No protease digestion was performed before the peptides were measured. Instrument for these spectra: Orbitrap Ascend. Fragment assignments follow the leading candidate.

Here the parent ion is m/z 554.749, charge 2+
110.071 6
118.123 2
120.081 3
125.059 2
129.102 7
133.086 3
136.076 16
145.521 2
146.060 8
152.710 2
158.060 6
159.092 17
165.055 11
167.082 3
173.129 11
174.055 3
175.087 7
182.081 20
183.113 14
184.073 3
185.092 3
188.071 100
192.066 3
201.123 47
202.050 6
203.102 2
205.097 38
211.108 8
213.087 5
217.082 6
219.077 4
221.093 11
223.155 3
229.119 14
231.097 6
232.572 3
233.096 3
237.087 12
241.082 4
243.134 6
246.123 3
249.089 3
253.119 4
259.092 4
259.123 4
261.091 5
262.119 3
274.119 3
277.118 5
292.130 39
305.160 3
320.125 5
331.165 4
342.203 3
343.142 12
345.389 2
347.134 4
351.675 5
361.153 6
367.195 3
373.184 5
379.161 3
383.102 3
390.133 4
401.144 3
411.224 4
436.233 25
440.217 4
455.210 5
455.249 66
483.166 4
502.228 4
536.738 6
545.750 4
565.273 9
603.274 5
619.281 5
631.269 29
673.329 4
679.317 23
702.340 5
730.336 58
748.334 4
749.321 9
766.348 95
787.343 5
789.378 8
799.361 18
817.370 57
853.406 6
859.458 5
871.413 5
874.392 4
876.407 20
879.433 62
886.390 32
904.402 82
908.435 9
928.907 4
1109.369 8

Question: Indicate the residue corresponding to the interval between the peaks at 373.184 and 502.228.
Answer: The peaks are 129.044 apart, matching glutamate (E) with residue mass 129.043.

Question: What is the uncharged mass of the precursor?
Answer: Mass (neutral) 1107.483 Da, computed as (m/z − 1.00728) × 2.

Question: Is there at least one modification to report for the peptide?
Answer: No modification to report.

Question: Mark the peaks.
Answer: 205.097 [y1 +W]; 292.130 [y2 +S]; 379.161 [y3 +S]; 217.082 [b2 +SE]; 373.184 [b3 +R]; 502.228 [b4 +E]; 631.269 [b5 +E]; 730.336 [b6 +V]; 817.370 [b7 +S]; 904.402 [b8 +S]; 274.119 [y2-H2O]; 361.153 [y3-H2O]; 799.361 [b7-H2O]; 886.390 [b8-H2O]; 603.274 [a5]; 702.340 [a6]; 789.378 [a7]; 876.407 [a8]; 545.750 [precursor-H2O++]; 159.092 [immonium W]

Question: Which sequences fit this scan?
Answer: SEREEVSSW [almost certain, 99%]

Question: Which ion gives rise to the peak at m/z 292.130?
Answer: It is y2 at m/z 292.130: the last 2 residues (SW), charge 1+.